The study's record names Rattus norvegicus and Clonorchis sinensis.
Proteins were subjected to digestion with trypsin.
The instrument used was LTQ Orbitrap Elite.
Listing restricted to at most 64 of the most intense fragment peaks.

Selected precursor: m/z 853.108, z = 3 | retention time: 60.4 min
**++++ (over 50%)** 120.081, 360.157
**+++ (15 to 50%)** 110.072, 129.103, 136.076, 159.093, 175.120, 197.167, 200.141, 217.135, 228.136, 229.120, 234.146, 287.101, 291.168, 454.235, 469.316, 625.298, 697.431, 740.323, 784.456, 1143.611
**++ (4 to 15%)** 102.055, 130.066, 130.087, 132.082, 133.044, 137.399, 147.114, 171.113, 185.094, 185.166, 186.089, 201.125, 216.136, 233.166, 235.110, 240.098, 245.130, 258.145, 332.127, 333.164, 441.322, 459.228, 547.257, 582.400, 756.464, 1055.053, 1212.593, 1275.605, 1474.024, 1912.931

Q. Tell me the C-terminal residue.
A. Lysine, symbol K.

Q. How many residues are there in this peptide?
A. A total of 23 residues.

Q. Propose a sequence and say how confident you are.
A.
1) KLNIIDSPFDVLDSFIDGNYGSK	0.99

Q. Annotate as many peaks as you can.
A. immonium F = 120.081; y1-H2O = 129.103; y1-NH3 = 130.087; immonium Y = 136.076; y1 = 147.114; SP internal = 185.094; LN-CO internal = 200.141; ID-CO internal = 201.125; y2-H2O = 216.136; PF-CO internal = 217.135; LN internal = 228.136; ID internal = 229.120; y2 = 234.146; SF internal = 235.110; PF internal = 245.130; DGN internal = 287.101; y3 = 291.168; PFD internal = 360.157; a4 = 441.322; y4 = 454.235; PFDV internal = 459.228; b4 = 469.316; b5 = 582.400; y6 = 625.298; b6 = 697.431; y7 = 740.323; a7 = 756.464; b7 = 784.456; b10 = 1143.611

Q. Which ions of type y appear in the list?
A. y1, y2, y3, y4, y6 and y7.